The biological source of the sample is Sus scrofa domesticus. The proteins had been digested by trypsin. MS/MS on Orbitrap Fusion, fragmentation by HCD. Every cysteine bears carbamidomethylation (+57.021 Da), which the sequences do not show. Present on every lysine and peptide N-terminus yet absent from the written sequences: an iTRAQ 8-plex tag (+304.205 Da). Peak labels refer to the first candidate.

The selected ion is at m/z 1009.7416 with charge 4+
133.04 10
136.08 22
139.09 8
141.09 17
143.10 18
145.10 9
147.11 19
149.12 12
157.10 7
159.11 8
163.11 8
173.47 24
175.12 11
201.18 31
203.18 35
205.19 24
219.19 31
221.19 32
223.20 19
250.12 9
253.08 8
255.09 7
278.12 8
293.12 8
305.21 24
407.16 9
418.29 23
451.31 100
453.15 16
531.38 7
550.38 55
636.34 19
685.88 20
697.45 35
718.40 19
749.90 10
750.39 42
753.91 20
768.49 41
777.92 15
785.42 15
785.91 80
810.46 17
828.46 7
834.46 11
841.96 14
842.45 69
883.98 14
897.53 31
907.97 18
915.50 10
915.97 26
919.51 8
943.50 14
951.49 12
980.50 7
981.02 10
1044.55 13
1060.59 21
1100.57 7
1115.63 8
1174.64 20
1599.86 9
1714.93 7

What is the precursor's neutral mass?
Mass (neutral) 4034.937 Da, computed as (m/z − 1.00728) × 4.

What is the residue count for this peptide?
Its length is 27 residues.

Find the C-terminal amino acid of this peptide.
Lysine, symbol K.

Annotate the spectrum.
451.31 y1, 550.38 y2, 697.45 y3, 768.49 y4, 897.53 y5, 1060.59 y6, 1174.64 y7, 636.34 b5++, 685.88 b6++, 750.39 b7++, 785.91 b8++, 842.45 b9++, 915.97 b10++, 951.49 b11++, 407.16 int(NYE), 133.04 imm(C(cam)), 136.08 imm(Y)

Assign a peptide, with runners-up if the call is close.
M[Oxidation]KEEEVEALM[Oxidation]AGQEDSNGCINYEAFVK
Confidence in the match: confident
Also possible: n/a